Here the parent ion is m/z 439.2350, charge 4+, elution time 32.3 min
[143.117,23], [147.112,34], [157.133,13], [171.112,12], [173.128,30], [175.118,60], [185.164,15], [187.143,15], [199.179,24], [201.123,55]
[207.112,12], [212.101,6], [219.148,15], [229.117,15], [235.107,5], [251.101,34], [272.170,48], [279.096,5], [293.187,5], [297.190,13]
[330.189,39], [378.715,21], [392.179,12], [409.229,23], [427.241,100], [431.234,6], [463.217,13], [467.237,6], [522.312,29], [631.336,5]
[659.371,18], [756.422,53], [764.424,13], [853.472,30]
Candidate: IDYAPGGLNPPHLHPR
Confidence: very strong
Not ruled out: none close
Mods: none; Formula: C80H120N24O21; Calculated mass: 1752.9060 Da; Precursor error: +2.8 ppm; Intensity explained: 77%; Residues whose order the peaks leave open: I1-D2, P5-N9
Interpreted peaks: {"y1": 175.12, "y2": 272.17, "y3": 409.23, "y4": 522.31, "y5": 659.37, "y5++": 330.19, "y6": 756.42, "y6++": 378.72, "y7": 853.47, "y7++": 427.24, "y12+++": 431.23, "b2": 229.12, "b3": 392.18, "b4": 463.22, "a2": 201.12, "int GL-CO": 143.12, "int GL": 171.11, "int YA-CO": 207.11, "int NP": 212.10, "int YA": 235.11, "int DY-CO": 251.10, "int DY": 279.10}

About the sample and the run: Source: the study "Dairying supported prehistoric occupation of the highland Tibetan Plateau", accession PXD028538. Sample conditions: extract: SP3 protein extraction, tryptic peptides. The proteins were cleaved with trypsin. Tandem mass spectra were obtained on Q Exactive.